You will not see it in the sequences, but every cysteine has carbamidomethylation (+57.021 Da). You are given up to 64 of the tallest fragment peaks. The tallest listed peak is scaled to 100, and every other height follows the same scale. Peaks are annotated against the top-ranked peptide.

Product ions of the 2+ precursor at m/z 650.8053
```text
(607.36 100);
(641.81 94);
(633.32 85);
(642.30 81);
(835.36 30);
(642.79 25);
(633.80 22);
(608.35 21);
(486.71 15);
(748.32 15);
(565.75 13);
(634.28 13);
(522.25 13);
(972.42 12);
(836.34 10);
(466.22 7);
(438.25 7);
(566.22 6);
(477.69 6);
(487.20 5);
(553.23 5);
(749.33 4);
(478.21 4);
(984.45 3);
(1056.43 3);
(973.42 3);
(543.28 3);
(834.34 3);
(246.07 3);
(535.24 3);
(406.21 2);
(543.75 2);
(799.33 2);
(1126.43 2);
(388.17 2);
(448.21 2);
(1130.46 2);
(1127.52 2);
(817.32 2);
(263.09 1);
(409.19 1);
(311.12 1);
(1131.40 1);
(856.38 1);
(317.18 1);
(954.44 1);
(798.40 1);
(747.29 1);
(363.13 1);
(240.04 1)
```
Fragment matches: 246.07 = y2+; 317.18 = y3+; 633.32 = y6+; 748.32 = y7+; 835.36 = y8+; 972.42 = y9+; 486.71 = y9++; 522.25 = y10++; 565.75 = y11++; 466.22 = b5+; 553.23 = b6+; 856.38 = b9+; 984.45 = b10+; 1126.43 = b12+; 954.44 = y9-H2O+; 477.69 = y9-H2O++; 311.12 = b4-H2O+; 448.21 = b5-H2O+; 535.24 = b6-H2O+; 438.25 = a5+; 641.81 = prec-H2O++; 749.33 = y7+ isotope; 836.34 = y8+ isotope; 973.42 = y9+ isotope; 1127.52 = b12+ isotope
Match: GISAHSN(+0.98)GMQAAR (prob. 0.90)
Mods: deamidation on N7
Calculated monoisotopic mass: 1299.5990 Da
Intensity explained: 53%
Bonds covered: 10 of 12
Precursor neutral mass: 1299.596 Da
Order not fixed by the main ion series: G1-I2, G8-M9

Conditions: Taxon: Acidithiobacillus caldus. Experimental condition: material: planktonic cells. Protease: trypsin. The measurements were made on LTQ Orbitrap Elite. Low-resolution MS/MS; allow 0.5 m/z on fragment masses.